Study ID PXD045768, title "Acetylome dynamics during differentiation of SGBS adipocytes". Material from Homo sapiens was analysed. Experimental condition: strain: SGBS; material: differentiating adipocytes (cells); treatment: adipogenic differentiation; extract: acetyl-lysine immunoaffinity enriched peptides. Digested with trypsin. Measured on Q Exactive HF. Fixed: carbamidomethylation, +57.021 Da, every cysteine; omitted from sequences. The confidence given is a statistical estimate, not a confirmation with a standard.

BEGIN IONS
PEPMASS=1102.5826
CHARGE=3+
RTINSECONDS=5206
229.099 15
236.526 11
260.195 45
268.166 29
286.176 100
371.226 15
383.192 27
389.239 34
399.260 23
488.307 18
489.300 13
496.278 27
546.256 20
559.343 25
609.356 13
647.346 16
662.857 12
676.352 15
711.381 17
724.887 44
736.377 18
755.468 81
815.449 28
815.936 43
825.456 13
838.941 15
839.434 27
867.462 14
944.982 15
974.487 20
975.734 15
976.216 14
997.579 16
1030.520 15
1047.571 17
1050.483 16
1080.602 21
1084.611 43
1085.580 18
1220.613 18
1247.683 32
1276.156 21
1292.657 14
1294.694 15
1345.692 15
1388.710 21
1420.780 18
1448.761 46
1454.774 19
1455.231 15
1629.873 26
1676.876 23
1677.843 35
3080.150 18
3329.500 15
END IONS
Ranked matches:
1. SVVLMSHLGRPDGVPMPDK[+42.0106]YSLEPVAVELK, 0.99
PTMs: acetylation on K19 | Formula: C148H241N37O44S2 | Share of listed intensity explained: 67% | Bonds covered: 17 of 29 | From protein: Phosphoglycerate kinase 1 (PGK1, P00558) | Location: 57-86 | Protein's organism: Homo sapiens | Observed mass: 3304.726 Da | Residues whose order the peaks leave open: S1-V3, S6-L8, G9-R10, P11-D12, G13-V14, P15-M16, P17-D18, L22-E23, P24-V25, L29-K30
Fragment assignments: 286.176: b3 | 755.468: y7 | 1448.761: b14 | 260.195: y2 | 724.887: b14^2+ | 1084.611: y10 | 389.239: y3 | 1247.683: y11 | 268.166: b3-H2O | 815.449: y14^2+ | 496.278: PVAVE internal | 383.192: PDK[+42.0106] internal | 1629.873: y14 | 559.343: y5 | 1676.876: b16 | 399.260: b4 | 1388.710: y25^2+ | 1080.602: b10 | 1276.156: b23^2+ | 546.256: PDK[+42.0106]Y internal | 736.377: b7-H2O | 488.307: y4 | 1420.780: a14 | 997.579: y9 | 371.226: y3-H2O | 944.982: b18^2+ | 229.099: PM internal | 838.941: b16^2+ | 1292.657: b12 | 867.462: b8 | 609.356: PVAVEL internal